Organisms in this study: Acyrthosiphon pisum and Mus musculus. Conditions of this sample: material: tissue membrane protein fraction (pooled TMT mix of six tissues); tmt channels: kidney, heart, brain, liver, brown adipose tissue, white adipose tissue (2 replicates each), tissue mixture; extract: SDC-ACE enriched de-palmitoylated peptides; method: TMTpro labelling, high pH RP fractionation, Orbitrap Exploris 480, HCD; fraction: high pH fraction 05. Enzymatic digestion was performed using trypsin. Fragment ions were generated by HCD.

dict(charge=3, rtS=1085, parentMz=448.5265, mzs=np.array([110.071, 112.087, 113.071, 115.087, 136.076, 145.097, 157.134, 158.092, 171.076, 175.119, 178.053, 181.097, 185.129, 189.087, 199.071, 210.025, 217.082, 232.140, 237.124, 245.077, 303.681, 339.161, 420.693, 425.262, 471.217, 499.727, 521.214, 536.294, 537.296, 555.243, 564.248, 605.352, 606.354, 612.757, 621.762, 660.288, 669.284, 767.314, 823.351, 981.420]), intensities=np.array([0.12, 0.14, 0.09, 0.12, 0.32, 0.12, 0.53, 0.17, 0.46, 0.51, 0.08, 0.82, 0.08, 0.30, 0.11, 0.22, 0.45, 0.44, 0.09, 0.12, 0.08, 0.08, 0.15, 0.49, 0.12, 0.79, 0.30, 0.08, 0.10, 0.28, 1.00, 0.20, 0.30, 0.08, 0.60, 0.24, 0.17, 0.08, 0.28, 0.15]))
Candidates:
- TDEGTYRC(+57.02)EGR [high, 99%]
Mods: carbamidomethylation on C8 | Precursor error: +0.4 ppm | Bonds covered: 10 of 10 | Observed mass: 1342.558 Da
Explained peaks: 112.087 -> R-NH3 immonium, 136.076 -> Y immonium, 158.092 -> y(1)-NH3+, 175.119 -> y(1)+, 181.097 -> y(3)++, 189.087 -> a(2)+, 199.071 -> b(2)-H2O+, 217.082 -> b(2)+, 232.140 -> y(2)+, 245.077 -> internal DE, 339.161 -> y(5)++, 420.693 -> y(6)++, 471.217 -> y(7)++, 499.727 -> y(8)++, 521.214 -> y(4)+, 555.243 -> y(9)-H2O++, 564.248 -> y(9)++, 612.757 -> y(10)-H2O++, 621.762 -> y(10)++, 660.288 -> y(5)-NH3+, 823.351 -> b(7)+, 981.420 -> y(8)-NH3+